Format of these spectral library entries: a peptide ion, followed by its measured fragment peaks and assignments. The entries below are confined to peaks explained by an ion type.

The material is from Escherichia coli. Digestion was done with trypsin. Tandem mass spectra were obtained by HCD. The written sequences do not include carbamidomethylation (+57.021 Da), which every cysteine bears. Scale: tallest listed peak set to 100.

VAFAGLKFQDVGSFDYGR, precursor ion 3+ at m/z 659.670
171.113 53 b2
175.119 49 y1
242.149 24 internal AGL
276.136 16 internal FAG
318.183 20 b3
395.203 45 y3
510.232 22 y4
657.307 17 y5
709.840 19 y12^2+
727.294 21 y6-NH3
744.332 19 y6
794.893 16 y14^2+
801.352 100 y7
830.414 28 y15^2+
900.421 23 y8
903.956 28 y16^2+
939.464 14 y17^2+
939.969 19 y17^2+ isotope
1015.443 32 y9
1077.568 14 b10
1126.499 11 y10-NH3
1143.511 26 y10
1290.585 46 y11
Est. probability: 99%